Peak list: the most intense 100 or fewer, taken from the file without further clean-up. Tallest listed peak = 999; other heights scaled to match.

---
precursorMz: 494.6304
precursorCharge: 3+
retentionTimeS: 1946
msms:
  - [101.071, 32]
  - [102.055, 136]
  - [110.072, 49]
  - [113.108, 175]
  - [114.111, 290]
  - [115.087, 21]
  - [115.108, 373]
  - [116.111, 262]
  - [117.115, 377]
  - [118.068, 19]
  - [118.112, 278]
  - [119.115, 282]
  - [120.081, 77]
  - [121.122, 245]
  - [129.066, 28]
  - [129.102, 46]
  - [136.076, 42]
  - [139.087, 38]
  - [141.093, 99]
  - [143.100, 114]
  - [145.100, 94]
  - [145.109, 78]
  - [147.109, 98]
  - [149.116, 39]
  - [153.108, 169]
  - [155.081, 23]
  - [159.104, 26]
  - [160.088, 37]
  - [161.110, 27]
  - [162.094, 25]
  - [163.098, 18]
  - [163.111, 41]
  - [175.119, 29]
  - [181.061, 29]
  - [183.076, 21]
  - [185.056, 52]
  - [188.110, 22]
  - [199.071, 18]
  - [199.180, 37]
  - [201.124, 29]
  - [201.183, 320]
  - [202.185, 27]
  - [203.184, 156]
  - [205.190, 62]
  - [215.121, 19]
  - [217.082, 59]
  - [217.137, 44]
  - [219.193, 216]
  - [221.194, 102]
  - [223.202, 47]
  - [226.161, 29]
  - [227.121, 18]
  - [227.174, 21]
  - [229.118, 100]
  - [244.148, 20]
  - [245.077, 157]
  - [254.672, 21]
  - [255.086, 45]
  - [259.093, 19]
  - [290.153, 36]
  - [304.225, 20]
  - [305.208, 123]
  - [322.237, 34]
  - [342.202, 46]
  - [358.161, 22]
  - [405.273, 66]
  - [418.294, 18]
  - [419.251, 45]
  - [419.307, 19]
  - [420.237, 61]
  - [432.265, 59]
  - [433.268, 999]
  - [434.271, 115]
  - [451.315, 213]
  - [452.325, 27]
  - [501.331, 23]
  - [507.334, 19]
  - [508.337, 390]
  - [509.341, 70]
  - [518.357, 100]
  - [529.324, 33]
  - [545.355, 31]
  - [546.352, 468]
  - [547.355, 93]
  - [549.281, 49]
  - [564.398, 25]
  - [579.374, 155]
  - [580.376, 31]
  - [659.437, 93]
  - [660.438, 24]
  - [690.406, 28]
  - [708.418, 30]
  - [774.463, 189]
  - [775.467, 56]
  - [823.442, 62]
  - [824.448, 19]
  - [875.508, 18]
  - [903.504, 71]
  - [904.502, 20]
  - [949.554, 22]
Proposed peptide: (itraq8)-QILDEAGK(itraq8)
P(correct): 99%
Mods: an iTRAQ 8-plex tag on the N-terminus and an iTRAQ 8-plex tag on K8; Precursor error: -1.1 ppm; Share of listed intensity explained: 69%; Cleavages seen: 7 of 7; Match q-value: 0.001; Protein: Vinculin (VCL, P18206); Location: 301-308; Organism: Homo sapiens; Measured neutral mass: 1480.869 Da; Residues whose order the peaks leave open: none
Assigned peaks: 451.315: y1, 226.161: y1^2, 508.337: y2, 254.672: y2^2, 579.374: y3, 708.418: y4, 823.442: y5, 433.268: b1, 546.352: b2, 659.437: b3, 774.463: b4, 903.504: b5, 690.406: y4-H2O, 529.324: b2-NH3, 405.273: a1, 518.357: a2, 875.508: a5, 129.066: internal AG, 199.180: internal IL-CO, 201.124: internal LD-CO, 217.082: internal DE-CO, 227.174: internal IL, 229.118: internal LD, 245.077: internal DE, 342.202: internal ILD, 358.161: internal LDE, 101.071: Imm-Q, 102.055: Imm-E, 305.208: cleaved tag, 113.108: reporter, 114.111: reporter, 115.108: reporter, 116.111: reporter, 117.115: reporter, 118.112: reporter, 119.115: reporter, 121.122: reporter, 434.271: b1+i, 509.341: y2+i, 547.355: b2+i, 580.376: y3+i, 660.438: b3+i, 775.467: b4+i, 824.448: y5+i, 904.502: b5+i

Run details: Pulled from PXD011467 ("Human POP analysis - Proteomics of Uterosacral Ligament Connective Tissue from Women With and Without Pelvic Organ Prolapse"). Biological source: Homo sapiens. Sample details: material: uterosacral ligament connective tissue. Digestion protease: trypsin. Instrument for these spectra: Q Exactive.